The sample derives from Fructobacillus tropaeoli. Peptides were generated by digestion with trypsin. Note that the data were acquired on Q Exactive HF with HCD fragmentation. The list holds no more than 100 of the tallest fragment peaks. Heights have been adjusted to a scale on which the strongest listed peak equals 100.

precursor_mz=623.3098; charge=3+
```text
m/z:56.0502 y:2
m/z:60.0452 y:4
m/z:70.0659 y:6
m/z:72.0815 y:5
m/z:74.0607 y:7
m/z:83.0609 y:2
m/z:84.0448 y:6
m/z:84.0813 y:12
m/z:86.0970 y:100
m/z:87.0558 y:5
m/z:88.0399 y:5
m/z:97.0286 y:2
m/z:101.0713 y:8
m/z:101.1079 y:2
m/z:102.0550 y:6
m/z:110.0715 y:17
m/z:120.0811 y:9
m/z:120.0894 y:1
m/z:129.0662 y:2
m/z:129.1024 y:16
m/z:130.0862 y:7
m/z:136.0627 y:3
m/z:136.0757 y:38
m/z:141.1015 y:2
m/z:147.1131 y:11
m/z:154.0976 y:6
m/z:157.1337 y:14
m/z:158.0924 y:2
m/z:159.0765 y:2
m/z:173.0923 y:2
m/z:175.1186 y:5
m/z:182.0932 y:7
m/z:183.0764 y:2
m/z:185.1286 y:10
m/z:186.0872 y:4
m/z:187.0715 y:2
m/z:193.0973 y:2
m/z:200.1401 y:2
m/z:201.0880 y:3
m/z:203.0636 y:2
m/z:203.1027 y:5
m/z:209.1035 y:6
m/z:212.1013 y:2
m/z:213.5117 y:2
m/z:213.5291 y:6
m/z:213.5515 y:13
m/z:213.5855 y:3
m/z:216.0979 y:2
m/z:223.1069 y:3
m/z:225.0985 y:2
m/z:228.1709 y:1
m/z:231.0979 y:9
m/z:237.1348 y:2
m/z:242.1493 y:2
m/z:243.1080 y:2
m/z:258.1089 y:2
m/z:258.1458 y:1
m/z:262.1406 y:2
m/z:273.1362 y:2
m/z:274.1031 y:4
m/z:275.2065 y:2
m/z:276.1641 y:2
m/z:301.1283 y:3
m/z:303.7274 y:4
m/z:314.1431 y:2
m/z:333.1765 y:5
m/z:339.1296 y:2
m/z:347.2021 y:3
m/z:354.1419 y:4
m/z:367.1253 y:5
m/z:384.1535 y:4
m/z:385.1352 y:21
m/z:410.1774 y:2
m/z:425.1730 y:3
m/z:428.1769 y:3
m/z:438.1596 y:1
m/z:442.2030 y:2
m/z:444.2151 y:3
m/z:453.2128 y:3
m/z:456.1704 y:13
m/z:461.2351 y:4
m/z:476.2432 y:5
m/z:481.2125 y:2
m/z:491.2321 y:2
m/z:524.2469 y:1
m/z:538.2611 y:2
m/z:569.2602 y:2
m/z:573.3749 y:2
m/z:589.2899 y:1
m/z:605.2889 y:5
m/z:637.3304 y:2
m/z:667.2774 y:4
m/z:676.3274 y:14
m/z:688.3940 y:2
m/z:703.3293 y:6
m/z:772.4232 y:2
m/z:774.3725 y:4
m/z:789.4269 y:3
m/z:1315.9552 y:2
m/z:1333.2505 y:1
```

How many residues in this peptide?
Number of residues: 18.

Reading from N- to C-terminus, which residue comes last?
Lysine (K).

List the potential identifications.
  LASEHVSGEALANQQADK	99%

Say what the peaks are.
[(60.0452, "immonium S"), (72.0815, "immonium V"), (74.0607, "y1(2+)"), (84.0448, "immonium E-H2O"), (84.0813, "immonium K-NH3"), (86.0970, "immonium L/I"), (87.0558, "immonium N"), (88.0399, "immonium D"), (101.0713, "immonium Q"), (101.1079, "immonium K"), (102.0550, "immonium E"), (110.0715, "immonium H"), (129.1024, "y1-H2O"), (130.0862, "y1-NH3"), (147.1131, "y1"), (157.1337, "a2"), (185.1286, "b2"), (258.1089, "internal GEA"), (262.1406, "y2"), (274.1031, "internal SGE"), (314.1431, "internal ANQ"), (333.1765, "y3"), (354.1419, "internal SEH"), (442.2030, "internal ANQQ"), (444.2151, "y4-NH3"), (461.2351, "y4"), (491.2321, "b10(2+)"), (538.2611, "b5"), (589.2899, "y5"), (637.3304, "b6"), (703.3293, "y6"), (774.3725, "y7")]

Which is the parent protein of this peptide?
Outer membrane porin OmpC/OmpF/PhoE (OmpC) (R53137_KAKDMLNK_01124, A0ABM9MXR3), residues 1619 to 1636 (other genes whose proteins hold it: 1).

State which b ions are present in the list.
b2, b5, b6 and b10.

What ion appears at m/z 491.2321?
The signal at m/z 491.2321 is annotated b10(2+): the first 10 residues (LASEHVSGEA), charge 2+.

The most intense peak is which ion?
Peak m/z 86.0970 -> immonium L/I: the immonium ion of leucine or isoleucine.